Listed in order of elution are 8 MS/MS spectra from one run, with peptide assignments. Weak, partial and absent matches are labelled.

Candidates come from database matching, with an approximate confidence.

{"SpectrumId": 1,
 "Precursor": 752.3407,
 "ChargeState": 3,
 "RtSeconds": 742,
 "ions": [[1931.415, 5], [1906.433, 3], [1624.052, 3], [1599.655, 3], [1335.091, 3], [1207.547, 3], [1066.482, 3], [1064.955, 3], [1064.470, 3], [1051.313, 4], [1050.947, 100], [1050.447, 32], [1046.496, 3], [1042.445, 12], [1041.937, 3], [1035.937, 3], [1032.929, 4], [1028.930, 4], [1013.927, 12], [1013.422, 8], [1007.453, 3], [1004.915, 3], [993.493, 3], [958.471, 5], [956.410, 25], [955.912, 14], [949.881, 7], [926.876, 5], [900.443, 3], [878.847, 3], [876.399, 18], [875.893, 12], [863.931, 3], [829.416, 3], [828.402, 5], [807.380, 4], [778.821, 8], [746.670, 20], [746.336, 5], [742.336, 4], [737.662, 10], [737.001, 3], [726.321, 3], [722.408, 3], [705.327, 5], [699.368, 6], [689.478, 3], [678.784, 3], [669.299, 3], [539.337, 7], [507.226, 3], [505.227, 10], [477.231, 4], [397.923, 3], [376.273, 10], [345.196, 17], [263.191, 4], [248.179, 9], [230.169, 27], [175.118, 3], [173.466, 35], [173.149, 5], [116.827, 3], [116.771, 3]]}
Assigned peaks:
whole tag	230.17
b1	345.20
y1	376.27
a2	477.23
b2	505.23
y2	539.34
y10^2	669.30
y3	699.37
y12^2	726.32
parent-18^3	746.34
parent-17^3	746.67
y15^2	875.89
y15^2 iso1	876.40
y16^2	955.91
y16^2 iso1	956.41
What it could be:
- (+229.16)-DC(+57.02)PTTGGSGQSGAEC(+57.02)YK(+229.16) and a sodium ion in place of a proton (+21.982 Da), position not fixed by the fragments | tentative, 40%

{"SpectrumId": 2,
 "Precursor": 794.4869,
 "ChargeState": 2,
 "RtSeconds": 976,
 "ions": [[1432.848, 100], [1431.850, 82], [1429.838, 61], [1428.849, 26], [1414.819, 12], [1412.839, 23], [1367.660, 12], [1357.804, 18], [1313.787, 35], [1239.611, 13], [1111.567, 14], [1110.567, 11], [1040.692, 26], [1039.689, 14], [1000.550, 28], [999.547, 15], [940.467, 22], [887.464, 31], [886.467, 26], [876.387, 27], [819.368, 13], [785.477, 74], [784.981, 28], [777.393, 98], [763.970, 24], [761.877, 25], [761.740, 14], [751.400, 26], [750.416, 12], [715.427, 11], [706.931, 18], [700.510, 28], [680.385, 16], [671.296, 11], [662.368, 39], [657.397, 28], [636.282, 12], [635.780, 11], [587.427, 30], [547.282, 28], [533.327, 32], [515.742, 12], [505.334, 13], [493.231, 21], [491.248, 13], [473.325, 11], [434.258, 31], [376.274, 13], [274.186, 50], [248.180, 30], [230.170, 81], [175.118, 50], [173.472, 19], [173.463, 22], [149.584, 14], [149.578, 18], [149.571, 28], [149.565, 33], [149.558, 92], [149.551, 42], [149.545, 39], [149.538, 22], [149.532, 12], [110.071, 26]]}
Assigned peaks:
y1	175.12
whole tag	230.17
y2	274.19
y5	547.28
b1	587.43
b2	700.51
y8	886.47
y8 iso1	887.46
y9	999.55
y9 iso1	1000.55
b5	1039.69
b5 iso1	1040.69
What it could be:
- (+229.16)-K(+229.16)LPLEGSEVR as its M+2 isotope | fair, 70%

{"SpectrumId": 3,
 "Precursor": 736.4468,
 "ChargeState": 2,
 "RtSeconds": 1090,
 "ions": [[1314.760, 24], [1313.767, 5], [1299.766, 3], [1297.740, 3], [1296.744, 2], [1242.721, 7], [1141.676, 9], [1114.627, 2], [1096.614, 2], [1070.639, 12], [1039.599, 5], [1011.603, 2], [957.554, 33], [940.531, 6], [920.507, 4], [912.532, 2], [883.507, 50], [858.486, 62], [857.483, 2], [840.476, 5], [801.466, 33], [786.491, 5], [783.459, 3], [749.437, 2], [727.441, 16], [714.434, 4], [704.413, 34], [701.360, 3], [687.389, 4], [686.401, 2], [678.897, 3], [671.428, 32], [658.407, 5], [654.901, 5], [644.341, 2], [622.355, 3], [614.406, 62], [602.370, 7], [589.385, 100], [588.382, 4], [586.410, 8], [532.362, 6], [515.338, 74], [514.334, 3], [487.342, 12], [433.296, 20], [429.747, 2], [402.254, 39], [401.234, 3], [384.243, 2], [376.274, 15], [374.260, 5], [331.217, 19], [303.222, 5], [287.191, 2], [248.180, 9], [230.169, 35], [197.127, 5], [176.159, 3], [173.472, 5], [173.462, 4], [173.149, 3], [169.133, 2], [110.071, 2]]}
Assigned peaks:
whole tag	230.17
a1	303.22
b1	331.22
a2	374.26
y1	376.27
b2-18	384.24
y6^2	401.23
b2	402.25
y7^2	429.75
y2	433.30
a3	487.34
b3	515.34
y3	532.36
a4	586.41
y4	589.39
b4	614.41
b5	671.43
y5-17	687.39
y5	704.41
parent-18^2	727.44
y6	801.47
y7	858.49
b7	883.51
a8	912.53
b8	940.53
y8	957.55
a9	1011.60
b9	1039.60
y9	1070.64
b10	1096.61
y10	1141.68
What it could be:
- (+229.16)-TALVGPN(+0.98)GVGK(+229.16) | firm, 99%
Mods: a TMT 6/10/11-plex tag on the N-terminus, deamidation on N7 and a TMT 6/10/11-plex tag on K11; Calculated mass: 1470.8812 Da; Mass error: -1.4 ppm; Cleavages seen: 10 of 10; Protein's organism: Chaetomium thermophilum

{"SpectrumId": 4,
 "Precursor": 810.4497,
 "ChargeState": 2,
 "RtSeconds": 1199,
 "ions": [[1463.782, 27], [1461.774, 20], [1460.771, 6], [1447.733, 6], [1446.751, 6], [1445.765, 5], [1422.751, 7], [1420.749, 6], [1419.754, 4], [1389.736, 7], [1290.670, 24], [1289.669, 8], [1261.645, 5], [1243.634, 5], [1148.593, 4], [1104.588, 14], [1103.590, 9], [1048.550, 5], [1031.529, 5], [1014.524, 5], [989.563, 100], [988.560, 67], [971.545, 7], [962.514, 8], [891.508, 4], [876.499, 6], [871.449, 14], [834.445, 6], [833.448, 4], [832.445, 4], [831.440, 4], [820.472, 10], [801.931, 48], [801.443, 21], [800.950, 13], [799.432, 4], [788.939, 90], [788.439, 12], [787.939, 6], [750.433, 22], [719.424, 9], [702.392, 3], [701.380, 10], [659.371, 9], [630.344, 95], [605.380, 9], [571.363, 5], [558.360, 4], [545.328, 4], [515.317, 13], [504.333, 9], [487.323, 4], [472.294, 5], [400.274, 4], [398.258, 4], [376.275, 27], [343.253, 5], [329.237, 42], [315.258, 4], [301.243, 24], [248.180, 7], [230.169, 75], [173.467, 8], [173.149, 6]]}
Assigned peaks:
whole tag	230.17
a1	301.24
b1	329.24
y1	376.28
a2	487.32
y2	504.33
b2	515.32
y3	605.38
b3	630.34
y4-17	702.39
y4	719.42
y5	820.47
y6	891.51
y7	988.56
y7 iso1	989.56
y8	1103.59
y8 iso1	1104.59
y9	1289.67
y9 iso1	1290.67
What it could be:
- (+229.16)-VWDPATNTQK(+229.16) as its M+2 isotope | good, 90%
Mods: a TMT 6/10/11-plex tag on the N-terminus and a TMT 6/10/11-plex tag on K10; Calculated mass: 1616.8928 Da; Cleavages seen: 9 of 9; Protein's organism: Chaetomium thermophilum

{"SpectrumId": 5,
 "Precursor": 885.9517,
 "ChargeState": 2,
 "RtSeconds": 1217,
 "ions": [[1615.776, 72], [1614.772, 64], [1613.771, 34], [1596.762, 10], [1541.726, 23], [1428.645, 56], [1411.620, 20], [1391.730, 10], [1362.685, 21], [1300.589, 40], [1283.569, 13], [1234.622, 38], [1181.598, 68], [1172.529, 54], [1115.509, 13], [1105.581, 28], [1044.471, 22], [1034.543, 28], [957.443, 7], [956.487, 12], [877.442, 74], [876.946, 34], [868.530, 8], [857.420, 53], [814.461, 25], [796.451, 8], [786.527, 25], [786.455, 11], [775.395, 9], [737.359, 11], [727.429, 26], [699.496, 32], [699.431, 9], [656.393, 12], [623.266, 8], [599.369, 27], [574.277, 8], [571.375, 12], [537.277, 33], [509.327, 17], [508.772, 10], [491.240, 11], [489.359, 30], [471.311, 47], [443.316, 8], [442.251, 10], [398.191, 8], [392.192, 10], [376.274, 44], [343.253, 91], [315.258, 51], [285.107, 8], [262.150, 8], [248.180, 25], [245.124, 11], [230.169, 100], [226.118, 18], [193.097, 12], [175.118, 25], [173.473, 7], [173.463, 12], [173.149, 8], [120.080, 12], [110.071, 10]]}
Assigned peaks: no assignments
What it could be: unknown

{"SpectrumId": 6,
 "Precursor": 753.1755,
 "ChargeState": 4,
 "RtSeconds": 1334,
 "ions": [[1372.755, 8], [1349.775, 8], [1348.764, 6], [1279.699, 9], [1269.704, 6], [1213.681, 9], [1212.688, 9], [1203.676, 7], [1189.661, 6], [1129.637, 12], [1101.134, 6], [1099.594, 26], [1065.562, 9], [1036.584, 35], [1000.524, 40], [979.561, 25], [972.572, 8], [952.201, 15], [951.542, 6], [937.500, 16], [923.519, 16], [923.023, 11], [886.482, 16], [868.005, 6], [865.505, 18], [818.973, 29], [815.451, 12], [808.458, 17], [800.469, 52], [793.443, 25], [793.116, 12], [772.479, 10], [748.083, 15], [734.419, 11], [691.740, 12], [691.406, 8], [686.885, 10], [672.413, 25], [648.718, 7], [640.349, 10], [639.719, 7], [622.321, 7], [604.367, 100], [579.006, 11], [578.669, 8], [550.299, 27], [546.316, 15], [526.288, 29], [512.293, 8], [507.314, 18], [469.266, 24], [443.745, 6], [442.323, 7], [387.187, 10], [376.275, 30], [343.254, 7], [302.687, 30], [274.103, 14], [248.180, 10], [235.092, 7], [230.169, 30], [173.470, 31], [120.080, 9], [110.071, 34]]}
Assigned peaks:
immonium H	110.07
immonium F	120.08
whole tag	230.17
y3^2	302.69
b1	343.25
y1	376.28
b2	442.32
b6^2	469.27
y2	507.31
b7^2	526.29
b10^3	546.32
b11^3	578.67
b11^3 iso1	579.01
y3	604.37
int PPIQEG	622.32
b9^2	640.35
b13^3	648.72
b4	672.41
y10^2	686.89
b14^3	691.41
b14^3 iso1	691.74
b15^3	734.42
a5	772.48
b5	800.47
y5	808.46
b10^2	818.97
y11^2	865.51
y12^2	923.02
y12^2 iso1	923.52
y6	937.50
b13^2	972.57
y13^2	979.56
b14^2	1036.58
y7	1065.56
b15^2	1101.13
b16^2	1129.64
b9	1279.70
y10	1372.76
What it could be:
- (+229.16)-IVTEQHNIDK(+229.16)PPIQEGFPMK(+229.16) as its M+1 isotope | firm, 99%
Mods: a TMT 6/10/11-plex tag on the N-terminus, a TMT 6/10/11-plex tag on K10 and a TMT 6/10/11-plex tag on K20; Calculated mass: 3007.6773 Da; Cleavages seen: 17 of 19; Protein's organism: Chaetomium thermophilum

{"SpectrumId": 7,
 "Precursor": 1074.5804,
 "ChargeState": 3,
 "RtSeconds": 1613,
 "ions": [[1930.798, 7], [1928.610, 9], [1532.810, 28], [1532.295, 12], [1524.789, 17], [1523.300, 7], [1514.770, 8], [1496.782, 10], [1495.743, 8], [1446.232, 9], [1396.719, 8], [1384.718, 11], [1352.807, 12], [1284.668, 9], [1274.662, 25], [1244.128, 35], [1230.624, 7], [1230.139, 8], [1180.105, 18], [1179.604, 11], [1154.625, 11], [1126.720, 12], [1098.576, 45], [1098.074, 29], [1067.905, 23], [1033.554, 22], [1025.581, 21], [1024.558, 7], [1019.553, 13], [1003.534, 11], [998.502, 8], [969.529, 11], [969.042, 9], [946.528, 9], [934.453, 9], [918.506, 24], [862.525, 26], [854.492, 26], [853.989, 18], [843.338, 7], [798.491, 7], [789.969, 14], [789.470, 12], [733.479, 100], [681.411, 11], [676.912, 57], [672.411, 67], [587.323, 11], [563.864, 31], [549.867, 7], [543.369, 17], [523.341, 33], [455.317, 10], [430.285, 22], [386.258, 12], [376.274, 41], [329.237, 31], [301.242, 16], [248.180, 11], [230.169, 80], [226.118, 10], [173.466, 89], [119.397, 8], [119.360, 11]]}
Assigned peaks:
int PQ	226.12
whole tag	230.17
a1	301.24
b1	329.24
y1	376.27
b2	430.29
int PK(+229.16)	455.32
y2	523.34
b3	543.37
b6^2	563.86
b4	672.41
b8^2	676.91
int EPK(+229.16)P	681.41
y4	733.48
b10^2	789.47
b10^2 iso1	789.97
b11^2	853.99
b11^2 iso1	854.49
y5	862.53
b12^2	918.51
y13^2	934.45
b14-18^2	1024.56
y6	1025.58
b14^2	1033.55
parent-18^3	1067.91
b15^2	1098.07
b15^2 iso1	1098.58
b6	1126.72
y7	1154.63
b16^2	1179.60
b16^2 iso1	1180.11
b17^2	1244.13
y17^2	1274.66
b8	1352.81
y9	1384.72
y10-18	1495.74
What it could be:
- (+229.16)-VTLEPK(+229.16)PEPQEETEEYEPLFK(+229.16) as its M+2 isotope | firm, 99%
Mods: a TMT 6/10/11-plex tag on the N-terminus, a TMT 6/10/11-plex tag on K6 and a TMT 6/10/11-plex tag on K21; Calculated mass: 3218.7207 Da; Cleavages seen: 15 of 20; Protein's organism: Chaetomium thermophilum

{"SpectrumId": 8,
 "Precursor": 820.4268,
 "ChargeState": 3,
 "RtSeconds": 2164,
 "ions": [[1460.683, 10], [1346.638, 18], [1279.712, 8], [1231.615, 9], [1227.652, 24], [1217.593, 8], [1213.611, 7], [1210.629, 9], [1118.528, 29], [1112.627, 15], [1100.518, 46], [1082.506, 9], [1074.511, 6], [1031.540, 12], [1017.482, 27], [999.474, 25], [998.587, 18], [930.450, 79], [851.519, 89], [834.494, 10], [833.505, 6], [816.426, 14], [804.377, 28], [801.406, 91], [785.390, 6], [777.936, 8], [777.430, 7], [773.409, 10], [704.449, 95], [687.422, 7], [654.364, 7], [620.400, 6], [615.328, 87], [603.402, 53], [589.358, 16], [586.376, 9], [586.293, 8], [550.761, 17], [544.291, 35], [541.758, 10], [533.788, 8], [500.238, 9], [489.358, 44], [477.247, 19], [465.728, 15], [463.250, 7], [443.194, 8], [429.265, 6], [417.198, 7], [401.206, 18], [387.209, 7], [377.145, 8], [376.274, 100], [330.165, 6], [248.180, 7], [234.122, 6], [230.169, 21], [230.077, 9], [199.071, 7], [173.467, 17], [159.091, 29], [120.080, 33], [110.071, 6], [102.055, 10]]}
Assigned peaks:
immonium E	102.06
immonium F	120.08
immonium W	159.09
int DN	230.08
whole tag	230.17
int TID	330.17
y1	376.27
int DNF	377.15
int STID	417.20
b2	429.27
y2	489.36
b3	544.29
y3-17	586.38
y3	603.40
b4	615.33
y4-17	687.42
y4	704.45
a5	773.41
b5	801.41
y5-18	833.51
y5-17	834.49
y5	851.52
b6	930.45
y6	998.59
b7-18	999.47
b7	1017.48
b8-18	1100.52
y7	1112.63
b8	1118.53
y8-17	1210.63
b9-18	1213.61
y8	1227.65
b9	1231.62
b10	1346.64
b11	1460.68
What it could be:
- (+229.16)-QADAWESTIDNFFTNIK(+229.16) as its M+1 isotope | firm, 99%
Mods: a TMT 6/10/11-plex tag on the N-terminus and a TMT 6/10/11-plex tag on K17; Calculated mass: 2457.2582 Da; Cleavages seen: 15 of 16; Protein's organism: Chaetomium thermophilum

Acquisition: Organism(s): Thermochaetoides thermophila. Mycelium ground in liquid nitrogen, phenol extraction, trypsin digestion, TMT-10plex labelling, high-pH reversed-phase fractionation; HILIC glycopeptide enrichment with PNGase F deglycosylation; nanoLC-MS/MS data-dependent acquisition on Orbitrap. Recorded for this sample: strain: CGMCC 3.17990; material: mycelium; medium: CCM medium; time: 3 days growth; temperature: 30, 50 and 55 °C mixed in one TMT set; fraction: 7. Proteins were digested with trypsin. The instrument in this experiment was Q Exactive Plus; ions were fragmented by HCD.